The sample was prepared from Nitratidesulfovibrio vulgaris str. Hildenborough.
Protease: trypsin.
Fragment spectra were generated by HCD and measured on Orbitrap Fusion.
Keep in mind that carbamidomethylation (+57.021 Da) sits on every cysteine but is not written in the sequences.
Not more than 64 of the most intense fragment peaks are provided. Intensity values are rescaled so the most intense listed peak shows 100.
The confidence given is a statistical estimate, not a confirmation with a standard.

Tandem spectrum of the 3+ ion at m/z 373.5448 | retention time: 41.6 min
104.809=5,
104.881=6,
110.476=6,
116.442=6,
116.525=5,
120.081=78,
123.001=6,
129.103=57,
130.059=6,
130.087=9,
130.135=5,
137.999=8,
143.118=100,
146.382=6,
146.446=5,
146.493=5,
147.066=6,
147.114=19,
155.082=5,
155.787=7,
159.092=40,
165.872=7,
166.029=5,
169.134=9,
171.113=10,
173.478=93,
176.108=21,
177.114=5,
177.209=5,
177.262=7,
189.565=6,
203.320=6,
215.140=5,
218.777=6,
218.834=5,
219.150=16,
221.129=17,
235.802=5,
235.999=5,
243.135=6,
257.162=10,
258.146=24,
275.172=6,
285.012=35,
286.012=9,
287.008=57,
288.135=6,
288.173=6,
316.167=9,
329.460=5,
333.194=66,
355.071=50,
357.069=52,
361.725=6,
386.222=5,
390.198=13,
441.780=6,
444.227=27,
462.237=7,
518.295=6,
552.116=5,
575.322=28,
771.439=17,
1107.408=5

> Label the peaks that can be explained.
147.114 [y(1)], 275.172 [y(2)], 390.198 [y(3)], 518.295 [y(4)], 771.439 [y(7)], 386.222 [y(7) 2+], 129.103 [y(1)-H2O], 130.087 [y(1)-NH3], 257.162 [y(2)-H2O], 258.146 [y(2)-NH3], 219.150 [a(2)], 120.081 [F immonium]

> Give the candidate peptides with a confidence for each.
VFTGPVKDQK
Match probability: 99%

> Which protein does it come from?
Membrane protein, Bmp family (DVU_1067, Q72D62), residues 342 to 351.

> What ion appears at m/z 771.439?
The peak at m/z 771.439 is assigned to y(7), which represents the last 7 residues (GPVKDQK), charge 1+.

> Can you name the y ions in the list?
y1, y2, y3, y4 and y7.

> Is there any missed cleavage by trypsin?
Cleavage did not occur after K7; the total is 1.